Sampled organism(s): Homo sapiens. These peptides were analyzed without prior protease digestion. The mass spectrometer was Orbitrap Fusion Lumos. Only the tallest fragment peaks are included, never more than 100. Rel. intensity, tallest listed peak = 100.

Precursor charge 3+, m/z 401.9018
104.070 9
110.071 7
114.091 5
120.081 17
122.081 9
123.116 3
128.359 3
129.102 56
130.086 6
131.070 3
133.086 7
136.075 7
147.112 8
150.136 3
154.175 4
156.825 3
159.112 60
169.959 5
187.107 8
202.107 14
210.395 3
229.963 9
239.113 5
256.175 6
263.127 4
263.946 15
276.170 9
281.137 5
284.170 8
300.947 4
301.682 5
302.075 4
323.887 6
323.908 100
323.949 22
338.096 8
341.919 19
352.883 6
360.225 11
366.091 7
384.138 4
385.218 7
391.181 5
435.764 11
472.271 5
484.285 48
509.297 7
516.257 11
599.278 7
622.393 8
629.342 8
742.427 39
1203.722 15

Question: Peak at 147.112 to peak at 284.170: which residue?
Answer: The residue matching the gap of 137.058 is histidine (H), residue mass 137.059.

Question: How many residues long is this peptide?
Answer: It has 10 residues.

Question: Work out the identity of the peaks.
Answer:
147.112	y1 +K
284.170	y2 +H
385.218	y3 +T
516.257	y4 +M
629.342	y5 +L
742.427	y6 +L
435.764	y7++ +K
509.297	y8++ +F
187.107	b2 +SV
129.102	y1-H2O
130.086	y1-NH3
159.112	a2
110.071	imm(H)
120.081	imm(F)

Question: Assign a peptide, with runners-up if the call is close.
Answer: SVFKLLMTHK (very strong)

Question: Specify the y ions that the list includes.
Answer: y1, y2, y3, y4, y5, y6, y7 and y8.

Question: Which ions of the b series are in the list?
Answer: b2.

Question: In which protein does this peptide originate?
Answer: Uncharacterized aarF domain-containing protein kinase 2 (ADCK2, Q7Z695), residues 571 to 580.

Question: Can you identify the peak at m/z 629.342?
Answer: The m/z 629.342 peak is y5, meaning the last 5 residues (LMTHK), charge 1+.